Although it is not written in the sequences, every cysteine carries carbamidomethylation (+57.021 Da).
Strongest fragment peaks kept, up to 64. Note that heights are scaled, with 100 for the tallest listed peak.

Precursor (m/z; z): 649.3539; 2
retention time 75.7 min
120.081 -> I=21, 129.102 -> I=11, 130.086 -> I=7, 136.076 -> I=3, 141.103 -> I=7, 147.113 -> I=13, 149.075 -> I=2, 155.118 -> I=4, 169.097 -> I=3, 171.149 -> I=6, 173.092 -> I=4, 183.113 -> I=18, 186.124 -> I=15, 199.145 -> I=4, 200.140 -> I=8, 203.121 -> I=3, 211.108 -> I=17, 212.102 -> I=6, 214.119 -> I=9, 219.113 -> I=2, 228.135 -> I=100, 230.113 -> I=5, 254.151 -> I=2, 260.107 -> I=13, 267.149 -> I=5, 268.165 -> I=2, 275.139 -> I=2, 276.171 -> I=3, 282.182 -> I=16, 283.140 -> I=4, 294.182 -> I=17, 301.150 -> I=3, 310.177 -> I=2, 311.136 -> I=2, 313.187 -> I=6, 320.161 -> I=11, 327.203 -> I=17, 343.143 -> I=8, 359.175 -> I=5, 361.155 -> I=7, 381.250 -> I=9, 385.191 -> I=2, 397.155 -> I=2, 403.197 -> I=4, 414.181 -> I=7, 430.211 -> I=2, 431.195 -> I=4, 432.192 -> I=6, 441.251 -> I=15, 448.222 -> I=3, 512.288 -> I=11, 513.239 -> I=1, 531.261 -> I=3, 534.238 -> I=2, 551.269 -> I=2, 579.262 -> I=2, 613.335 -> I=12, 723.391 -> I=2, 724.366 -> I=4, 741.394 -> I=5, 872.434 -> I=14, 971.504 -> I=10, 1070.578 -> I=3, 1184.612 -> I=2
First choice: INVVMQTAFFK
Confidence: near certain, 99%
Molecular formula: C61H96N14O15S
Calculated monoisotopic mass: 1296.6900 Da
Protein match: Pyruvate ferredoxin/flavodoxin oxidoreductase family protein (TDE_0665, Q73PY0)
Residues: 566-576
Order not fixed by the main ion series: none
Annotated peaks: [(120.081, "immonium F"), (129.102, "y1-18"), (130.086, "y1-17"), (147.113, "y1"), (171.149, "int VV-28"), (173.092, "int TA"), (186.124, "int NV-28"), (199.145, "int VV"), (200.140, "a2"), (211.108, "b2-17"), (212.102, "int QT-18"), (214.119, "int NV"), (219.113, "int AF"), (228.135, "b2"), (230.113, "int QT"), (260.107, "int MQ"), (276.171, "y2-18"), (283.140, "int QTA-18"), (294.182, "y2"), (301.150, "int QTA"), (310.177, "b3-17"), (313.187, "int NVV"), (320.161, "int TAF"), (327.203, "b3"), (343.143, "int MQT-18"), (359.175, "int VMQ"), (361.155, "int MQT"), (432.192, "int MQTA"), (441.251, "y3"), (448.222, "int QTAF"), (512.288, "y4"), (613.335, "y5"), (723.391, "y6-18"), (724.366, "y6-17"), (741.394, "y6"), (872.434, "y7"), (971.504, "y8"), (1070.578, "y9"), (1184.612, "y10")]

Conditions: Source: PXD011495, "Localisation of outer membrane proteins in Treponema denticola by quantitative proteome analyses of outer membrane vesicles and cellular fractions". Sample species: Treponema denticola ATCC 35405. Enzymatic digestion was performed using trypsin. The fragmentation method was HCD, and the measurements were made on Q Exactive.